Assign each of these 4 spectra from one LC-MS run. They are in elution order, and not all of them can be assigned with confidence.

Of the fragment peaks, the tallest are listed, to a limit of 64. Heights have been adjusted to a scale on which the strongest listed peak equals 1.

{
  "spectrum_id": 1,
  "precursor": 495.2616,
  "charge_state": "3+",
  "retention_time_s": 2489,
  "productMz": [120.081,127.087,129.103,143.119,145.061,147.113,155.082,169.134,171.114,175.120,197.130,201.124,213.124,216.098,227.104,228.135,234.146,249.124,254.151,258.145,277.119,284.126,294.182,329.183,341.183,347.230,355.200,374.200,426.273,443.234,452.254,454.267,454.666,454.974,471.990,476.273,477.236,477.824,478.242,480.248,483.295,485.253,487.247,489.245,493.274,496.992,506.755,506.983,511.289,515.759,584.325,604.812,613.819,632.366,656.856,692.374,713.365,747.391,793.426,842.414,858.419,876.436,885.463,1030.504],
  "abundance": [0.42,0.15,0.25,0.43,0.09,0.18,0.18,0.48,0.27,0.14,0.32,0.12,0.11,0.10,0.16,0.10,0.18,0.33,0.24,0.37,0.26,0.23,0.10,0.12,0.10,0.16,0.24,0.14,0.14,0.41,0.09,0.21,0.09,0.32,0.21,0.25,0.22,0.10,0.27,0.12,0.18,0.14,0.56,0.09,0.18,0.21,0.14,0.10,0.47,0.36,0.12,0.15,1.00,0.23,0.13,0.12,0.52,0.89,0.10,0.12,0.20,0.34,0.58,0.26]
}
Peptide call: SGLPVGPEN[Deamidated]GVELSK
Match confidence: near certain
Ion assignments: 127.087 is GP-CO internal, 129.103 is y1-H2O, 143.119 is GL-CO internal, 145.061 is b2, 147.113 is y1, 155.082 is GP internal, 169.134 is PV-CO internal, 171.114 is GL internal, 197.130 is PV internal, 201.124 is LS internal, 227.104 is PE internal, 234.146 is y2, 254.151 is PVG internal, 258.145 is b3, 284.126 is GPE internal, 347.230 is y3, 355.200 is b4, 374.200 is y7(2+), 426.273 is a5, 454.267 is b5, 476.273 is y4, 478.242 is y9-H2O(2+), 480.248 is PVGPE internal, 483.295 is a6, 487.247 is y9(2+), 493.274 is b6-H2O, 506.755 is y10-H2O(2+), 511.289 is b6, 515.759 is y10(2+), 604.812 is y12-H2O(2+), 613.819 is y12(2+), 632.366 is y6, 747.391 is y7, 858.419 is y8-H2O, 876.436 is y8, 1030.504 is y10

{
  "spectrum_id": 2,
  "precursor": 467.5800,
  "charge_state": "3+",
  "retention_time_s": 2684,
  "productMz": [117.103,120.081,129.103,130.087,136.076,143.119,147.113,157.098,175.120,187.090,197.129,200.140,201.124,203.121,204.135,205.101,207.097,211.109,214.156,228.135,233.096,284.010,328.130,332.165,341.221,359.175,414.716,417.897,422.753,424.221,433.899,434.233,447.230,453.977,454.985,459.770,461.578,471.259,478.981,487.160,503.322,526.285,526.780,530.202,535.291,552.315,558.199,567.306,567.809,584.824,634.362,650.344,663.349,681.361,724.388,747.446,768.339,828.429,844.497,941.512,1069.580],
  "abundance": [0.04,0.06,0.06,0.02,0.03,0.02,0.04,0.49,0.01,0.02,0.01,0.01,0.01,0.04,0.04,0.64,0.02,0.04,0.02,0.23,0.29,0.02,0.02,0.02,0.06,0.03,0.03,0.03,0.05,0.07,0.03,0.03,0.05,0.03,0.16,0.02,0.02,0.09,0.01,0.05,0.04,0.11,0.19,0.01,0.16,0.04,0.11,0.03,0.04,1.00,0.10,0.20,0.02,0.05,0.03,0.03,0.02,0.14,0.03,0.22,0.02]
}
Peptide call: TMVQLFEKGYGK
Match confidence: near certain
Ion assignments: 120.081 is imm F, 129.103 is y1-H2O, 130.087 is y1-NH3, 136.076 is imm Y, 147.113 is y1, 200.140 is VQ-CO internal, 204.135 is y2, 205.101 is a2, 228.135 is VQ internal, 233.096 is b2, 332.165 is b3, 341.221 is VQL internal, 359.175 is MVQ internal, 414.716 is y7(2+), 424.221 is y4, 433.899 is y11(3+), 434.233 is y11(3+) isotope, 461.578 is parent-H2O(3+), 471.259 is y8(2+), 526.285 is y9-H2O(2+), 526.780 is y9-NH3(2+), 535.291 is y9(2+), 552.315 is y5, 584.824 is y10(2+), 650.344 is y11(2+), 663.349 is y6-H2O, 681.361 is y6, 828.429 is y7, 941.512 is y8, 1069.580 is y9

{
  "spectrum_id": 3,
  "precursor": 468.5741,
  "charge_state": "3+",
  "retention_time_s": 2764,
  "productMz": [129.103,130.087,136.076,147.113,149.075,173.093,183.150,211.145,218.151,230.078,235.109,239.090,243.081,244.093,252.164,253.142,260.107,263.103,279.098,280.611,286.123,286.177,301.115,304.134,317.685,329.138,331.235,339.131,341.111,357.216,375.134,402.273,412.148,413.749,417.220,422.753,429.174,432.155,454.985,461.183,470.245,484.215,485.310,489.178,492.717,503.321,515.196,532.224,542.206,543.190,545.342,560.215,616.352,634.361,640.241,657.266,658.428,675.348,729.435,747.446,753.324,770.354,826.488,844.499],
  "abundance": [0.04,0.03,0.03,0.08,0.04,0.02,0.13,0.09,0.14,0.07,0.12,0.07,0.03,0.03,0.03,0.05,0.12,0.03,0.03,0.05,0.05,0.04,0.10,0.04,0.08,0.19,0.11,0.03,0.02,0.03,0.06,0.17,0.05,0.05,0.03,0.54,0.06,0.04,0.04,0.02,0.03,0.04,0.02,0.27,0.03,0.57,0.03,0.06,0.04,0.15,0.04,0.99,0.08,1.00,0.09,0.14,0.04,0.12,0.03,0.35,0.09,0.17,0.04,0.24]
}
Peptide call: MQDNAPLMTALAK
Match confidence: near certain
Ion assignments: 129.103 is y1-H2O, 130.087 is y1-NH3, 147.113 is y1, 173.093 is TA internal, 183.150 is PL-CO internal, 211.145 is PL internal, 218.151 is y2, 230.078 is DN internal, 243.081 is b2-NH3, 244.093 is QD internal, 252.164 is y5(2+), 260.107 is b2, 286.123 is MTA-H2O internal, 286.177 is TAL internal, 301.115 is DNA internal, 304.134 is MTA internal, 317.685 is y6(2+), 331.235 is y3, 357.216 is TALA internal, 375.134 is b3, 402.273 is y4, 413.749 is y8-H2O(2+), 417.220 is LMTA internal, 422.753 is y8(2+), 429.174 is QDNA internal, 461.183 is a4, 485.310 is y5-H2O, 489.178 is b4, 503.321 is y5, 532.224 is a5, 542.206 is b5-H2O, 543.190 is b5-NH3, 560.215 is b5, 616.352 is y6-H2O, 634.361 is y6, 640.241 is b6-NH3, 657.266 is b6, 729.435 is y7-H2O, 747.446 is y7, 753.324 is b7-NH3, 770.354 is b7, 826.488 is y8-H2O, 844.499 is y8

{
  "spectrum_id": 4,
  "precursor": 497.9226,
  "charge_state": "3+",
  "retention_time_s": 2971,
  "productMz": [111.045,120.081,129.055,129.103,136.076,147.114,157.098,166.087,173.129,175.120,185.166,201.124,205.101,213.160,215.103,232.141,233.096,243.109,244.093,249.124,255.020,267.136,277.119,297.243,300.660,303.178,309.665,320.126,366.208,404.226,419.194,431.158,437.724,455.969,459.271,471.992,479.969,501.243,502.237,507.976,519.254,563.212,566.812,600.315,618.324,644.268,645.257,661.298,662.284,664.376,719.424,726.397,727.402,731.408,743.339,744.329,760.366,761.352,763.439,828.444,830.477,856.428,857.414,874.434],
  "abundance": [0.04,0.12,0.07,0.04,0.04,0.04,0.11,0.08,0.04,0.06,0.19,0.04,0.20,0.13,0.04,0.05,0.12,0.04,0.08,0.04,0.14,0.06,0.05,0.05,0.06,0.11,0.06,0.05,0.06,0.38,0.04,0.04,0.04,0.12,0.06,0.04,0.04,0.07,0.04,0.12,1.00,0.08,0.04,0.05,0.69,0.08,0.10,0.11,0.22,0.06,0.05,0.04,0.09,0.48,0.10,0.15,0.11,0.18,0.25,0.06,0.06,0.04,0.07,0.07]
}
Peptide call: NQ[Deamidated]GFDVVLVDTAGR
Match confidence: toss-up
Runners-up: N[Deamidated]QGFDVVLVDTAGR [toss-up]
The peaks do not settle the modification site.
Ion assignments (first sequence): 120.081 is imm F, 175.120 is y1, 185.166 is VL-CO internal, 213.160 is VL internal, 215.103 is DV internal, 232.141 is y2, 244.093 is b2, 300.660 is y6-H2O(2+), 303.178 is y3, 309.665 is y6(2+), 320.126 is GFD internal, 366.208 is y7(2+), 404.226 is y4, 419.194 is GFDV internal, 431.158 is b4-NH3, 501.243 is y5-H2O, 519.254 is y5, 563.212 is b5, 600.315 is y6-H2O, 618.324 is y6, 644.268 is b6-H2O, 645.257 is b6-NH3, 662.284 is b6, 731.408 is y7, 743.339 is b7-H2O, 744.329 is b7-NH3, 761.352 is b7, 830.477 is y8, 856.428 is b8-H2O, 857.414 is b8-NH3, 874.434 is b8

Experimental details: Sample from Homo sapiens. Proteolytic enzyme: trypsin. Fragmentation type: HCD.